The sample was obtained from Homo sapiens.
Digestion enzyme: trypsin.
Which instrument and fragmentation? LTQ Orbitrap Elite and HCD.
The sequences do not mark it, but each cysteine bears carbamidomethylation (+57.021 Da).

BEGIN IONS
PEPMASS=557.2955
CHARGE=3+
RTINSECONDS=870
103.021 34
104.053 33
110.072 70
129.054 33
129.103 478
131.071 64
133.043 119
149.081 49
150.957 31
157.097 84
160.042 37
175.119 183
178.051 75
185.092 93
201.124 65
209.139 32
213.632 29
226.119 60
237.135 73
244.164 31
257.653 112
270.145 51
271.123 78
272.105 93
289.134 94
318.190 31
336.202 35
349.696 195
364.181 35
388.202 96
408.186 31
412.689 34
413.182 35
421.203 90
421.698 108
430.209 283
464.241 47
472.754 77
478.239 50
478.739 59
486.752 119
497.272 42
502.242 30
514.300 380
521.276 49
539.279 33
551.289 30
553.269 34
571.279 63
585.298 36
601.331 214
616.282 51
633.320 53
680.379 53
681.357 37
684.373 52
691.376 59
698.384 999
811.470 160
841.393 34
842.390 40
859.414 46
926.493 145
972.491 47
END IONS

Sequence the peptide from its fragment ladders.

Precursor neutral mass is 1668.865 Da (m/z 557.2955, charge state 3+).

From a start of water plus a proton (19.018), the y ions read from the C-terminal end:
y1 175.119: +156.101 = R
y(n) 514.300: +339.181 = a stretch that the mass alone does not identify
y(n) 601.331: +87.031 = S
y(n) 698.384: +97.053 = P
y(n) 811.470: +113.086 = L/I
y(n) 926.493: +115.023 = D
Mass difference, last y ion to MH+: 743.38 = a stretch that the mass alone does not identify

b ions: N-terminus first, starting mass one proton (1.007):
b2 289.134: +288.127 = possibly C(+57.02) + K
b3 388.202: +99.068 = V
b4 502.242: +114.040 = N
b5 616.282: +114.040 = N
b7 859.414: +243.132 = possibly D + K, or R + S
b8 972.491: +113.077 = L/I

The complement of y 926.493 lies 128.10 from b 616.282: K

These steps get as far as [288.127]VNNKDLPS[339.181]R, leaving the gaps open. Leu and Ile weigh the same, so both are written L.

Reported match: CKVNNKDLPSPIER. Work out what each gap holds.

The gap of 288.127 is C[+57.0215]K, calculated 288.126.
The gap of 339.181 is PIE, calculated 339.179.
Whole peptide: calculated 1668.862 Da, measured 1668.865.

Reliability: high, 98%
Identified fragments: 698.384 (y6); 514.300 (y4); 430.209 (b7²⁺); 601.331 (y5); 349.696 (y6²⁺); 175.119 (y1); 811.470 (y7); 926.493 (y8); 486.752 (b8²⁺); 133.043 (a1); 257.653 (y4²⁺); 421.698 (b7-NH3²⁺); 388.202 (b3); 289.134 (b2); 272.105 (b2-NH3); 185.092 (internal PS); 421.203 (b7-H2O²⁺); 157.097 (internal PS-CO); 271.123 (b2-H2O); 691.376 (y12²⁺); 478.739 (b8-NH3²⁺ 13C); 680.379 (y6-H2O); 616.282 (b5); 478.239 (b8-NH3²⁺); 972.491 (b8); 859.414 (b7); 497.272 (y4-NH3); 842.390 (b7-NH3); 681.357 (y6-NH3); 364.181 (b6-NH3²⁺); 841.393 (b7-H2O); 551.289 (p-H2O³⁺); 502.242 (b4)